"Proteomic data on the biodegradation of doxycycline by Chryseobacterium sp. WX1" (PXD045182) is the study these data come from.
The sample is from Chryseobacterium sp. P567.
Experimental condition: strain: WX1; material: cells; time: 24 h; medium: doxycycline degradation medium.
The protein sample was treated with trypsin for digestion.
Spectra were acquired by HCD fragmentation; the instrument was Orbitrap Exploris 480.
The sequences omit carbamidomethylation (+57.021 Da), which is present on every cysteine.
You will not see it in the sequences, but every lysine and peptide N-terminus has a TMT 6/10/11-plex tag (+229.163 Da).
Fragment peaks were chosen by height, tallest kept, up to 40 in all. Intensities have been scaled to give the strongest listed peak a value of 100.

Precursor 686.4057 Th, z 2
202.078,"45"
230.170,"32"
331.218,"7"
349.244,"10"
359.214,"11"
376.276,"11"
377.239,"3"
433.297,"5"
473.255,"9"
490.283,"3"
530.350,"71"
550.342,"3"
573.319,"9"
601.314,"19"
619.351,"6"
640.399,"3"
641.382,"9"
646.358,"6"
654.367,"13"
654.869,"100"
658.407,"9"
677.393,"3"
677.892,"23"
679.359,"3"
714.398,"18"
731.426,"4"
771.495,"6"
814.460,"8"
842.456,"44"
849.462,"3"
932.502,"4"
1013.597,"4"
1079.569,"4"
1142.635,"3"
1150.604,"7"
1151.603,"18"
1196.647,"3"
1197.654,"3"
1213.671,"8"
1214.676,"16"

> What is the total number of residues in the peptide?
It contains 8 residues.

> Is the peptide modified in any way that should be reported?
None.

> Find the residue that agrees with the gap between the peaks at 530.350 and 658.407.
They sit 128.057 apart, and that matches glutamine (Q) (residue mass 128.059).

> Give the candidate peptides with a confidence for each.
ENQLQPGK, almost certain

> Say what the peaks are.
y1 +K 376.276; y2 +G 433.297; y3 +P 530.350; y4 +Q 658.407; y5 +L 771.495; y7 +NQ 1013.597; b1 +E 359.214; b2 +N 473.255; b3 +Q 601.314; b4 +L 714.398; b5 +Q 842.456; y4-H2O 640.399; y4-NH3 641.382; a1 331.218; a3 573.319; a5 814.460; precursor-H2O^2+ 677.393; precursor-NH3^2+ 677.892; cleaved tag 230.170

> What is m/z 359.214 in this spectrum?
m/z 359.214 = b1; the first residue (E), charge 1+.

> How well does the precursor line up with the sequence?
The calculated value is m/z 686.4035, and the resulting error is +3.3 ppm.

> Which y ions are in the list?
y1, y2, y3, y4, y5 and y7.